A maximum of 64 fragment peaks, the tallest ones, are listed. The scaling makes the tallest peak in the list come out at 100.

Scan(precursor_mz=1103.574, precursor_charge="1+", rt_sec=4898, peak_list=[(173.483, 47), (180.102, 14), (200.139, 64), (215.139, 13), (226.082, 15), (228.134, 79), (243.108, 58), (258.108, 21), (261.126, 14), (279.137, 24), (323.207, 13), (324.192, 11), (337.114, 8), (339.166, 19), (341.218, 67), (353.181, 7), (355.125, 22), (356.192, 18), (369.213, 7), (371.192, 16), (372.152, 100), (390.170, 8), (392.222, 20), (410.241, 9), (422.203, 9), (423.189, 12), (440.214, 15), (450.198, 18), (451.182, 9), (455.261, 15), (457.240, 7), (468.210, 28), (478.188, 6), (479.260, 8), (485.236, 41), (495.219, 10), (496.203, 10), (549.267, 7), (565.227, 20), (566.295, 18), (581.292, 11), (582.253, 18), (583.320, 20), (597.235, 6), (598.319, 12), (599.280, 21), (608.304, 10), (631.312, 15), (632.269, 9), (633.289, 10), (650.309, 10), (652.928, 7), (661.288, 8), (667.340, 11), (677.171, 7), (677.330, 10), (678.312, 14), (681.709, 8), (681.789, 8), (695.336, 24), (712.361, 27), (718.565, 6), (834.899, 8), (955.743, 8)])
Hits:
- NLINQEIM(ox)L (high, 99%)
Explained intensity: 49% | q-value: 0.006 | Organism: Homo sapiens
Ion assignments: 200.139: a2; 215.139: y2-64; 228.134: b2; 261.126: y2-18; 279.137: y2; 341.218: b3; 353.181: internal QEI-18; 356.192: internal INQ; 371.192: internal QEI; 372.152: internal NQE; 390.170: internal EIM(ox); 392.222: y3; 455.261: b4; 485.236: internal INQE; 566.295: b5-17; 583.320: b5; 631.312: y5-18; 695.336: b6-17; 712.361: b6

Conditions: The sample comes from Homo sapiens. Sample conditions: run type: fraction series; strain: SK-N-MC expressing HLA-A*02:01; material: cells; health: Ewing sarcoma; treatment: untreated; extract: HLA class I peptides (bb7.2 immunoprecipitation); fraction: 8. Undigested sample; no protease applied. The instrument in this experiment was Orbitrap Fusion.